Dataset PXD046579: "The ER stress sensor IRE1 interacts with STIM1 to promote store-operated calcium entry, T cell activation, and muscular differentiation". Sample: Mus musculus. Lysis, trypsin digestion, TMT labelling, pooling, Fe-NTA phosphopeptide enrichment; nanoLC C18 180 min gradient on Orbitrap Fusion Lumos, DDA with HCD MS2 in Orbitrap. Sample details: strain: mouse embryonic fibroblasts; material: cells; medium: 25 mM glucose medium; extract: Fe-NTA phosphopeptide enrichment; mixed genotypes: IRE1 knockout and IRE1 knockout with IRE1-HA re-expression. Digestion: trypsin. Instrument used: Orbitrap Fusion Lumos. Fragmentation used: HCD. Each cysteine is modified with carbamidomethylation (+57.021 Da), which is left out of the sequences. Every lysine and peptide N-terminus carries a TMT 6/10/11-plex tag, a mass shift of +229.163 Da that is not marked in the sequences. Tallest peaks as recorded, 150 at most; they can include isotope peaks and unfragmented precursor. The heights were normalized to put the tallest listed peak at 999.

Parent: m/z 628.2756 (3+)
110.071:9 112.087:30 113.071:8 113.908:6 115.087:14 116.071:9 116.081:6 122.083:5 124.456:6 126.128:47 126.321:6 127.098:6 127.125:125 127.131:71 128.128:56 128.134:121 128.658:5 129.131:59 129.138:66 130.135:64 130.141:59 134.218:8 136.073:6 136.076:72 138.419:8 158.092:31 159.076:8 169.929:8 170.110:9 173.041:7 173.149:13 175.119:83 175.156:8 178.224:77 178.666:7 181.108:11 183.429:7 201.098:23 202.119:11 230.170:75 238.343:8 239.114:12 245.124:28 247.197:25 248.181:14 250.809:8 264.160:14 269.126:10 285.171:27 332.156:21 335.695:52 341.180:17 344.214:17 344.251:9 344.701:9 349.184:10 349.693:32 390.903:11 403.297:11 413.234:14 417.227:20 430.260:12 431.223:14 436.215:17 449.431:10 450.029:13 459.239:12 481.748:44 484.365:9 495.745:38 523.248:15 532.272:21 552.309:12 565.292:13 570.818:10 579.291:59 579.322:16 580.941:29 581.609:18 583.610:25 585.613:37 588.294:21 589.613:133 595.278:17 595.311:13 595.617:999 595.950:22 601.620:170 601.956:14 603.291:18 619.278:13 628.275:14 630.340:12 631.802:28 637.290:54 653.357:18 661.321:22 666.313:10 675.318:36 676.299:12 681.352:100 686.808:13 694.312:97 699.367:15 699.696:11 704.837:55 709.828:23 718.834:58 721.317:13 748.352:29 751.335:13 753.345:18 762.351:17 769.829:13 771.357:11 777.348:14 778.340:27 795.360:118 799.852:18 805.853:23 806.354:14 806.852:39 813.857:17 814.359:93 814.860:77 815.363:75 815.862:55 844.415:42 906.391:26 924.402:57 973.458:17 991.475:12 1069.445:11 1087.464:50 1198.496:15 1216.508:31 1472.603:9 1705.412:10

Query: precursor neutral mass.
That works out to 1881.805 Da: (m/z − 1.00728) × 3.

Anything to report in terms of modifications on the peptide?
Yes - phosphorylation on S3.

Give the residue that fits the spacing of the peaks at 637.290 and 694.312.
Difference 57.022, in line with glycine (G) (residue mass 57.021).

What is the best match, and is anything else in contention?
GGS[Phospho]REYETGGGSSSSR (prob. 99%)

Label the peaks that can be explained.
595.62  precursor-H3PO4^3
127.13  tag reporter
128.13  tag reporter
795.36  y9
694.31  y8
175.12  y1
230.17  intact tag
136.08  imm. Y
127.13  tag reporter
129.14  tag reporter
130.14  tag reporter
129.13  tag reporter
130.14  tag reporter
718.83  b13-H3PO4^2
924.40  y10
128.13  tag reporter
637.29  y7
1087.46  y11
126.13  tag reporter
495.75  b7-H3PO4^2
675.32  b12-H3PO4^2
349.69  b5-H3PO4^2
1216.51  y12
158.09  y1-NH3
112.09  imm. R-NH3
631.80  b11-H3PO4^2
245.12  y2-NH3
778.34  b5-H2O
285.17  b4-H3PO4^2
906.39  y10-H2O
595.95  precursor-H3PO4^3+i
332.16  y3-NH3
603.29  b10-H3PO4^2
344.21  b2
436.22  y4
762.35  b14-H3PO4^2
523.25  y5
1198.50  y12-H2O
777.35  y9-H2O
431.22  b6-H3PO4^2
628.28  precursor^3
413.23  b3-H3PO4
721.32  y14-H3PO4^2
686.81  y13^2
619.28  y7-H2O
676.30  y8-H2O
1069.45  y11-H2O
349.18  y3
159.08  int(TG)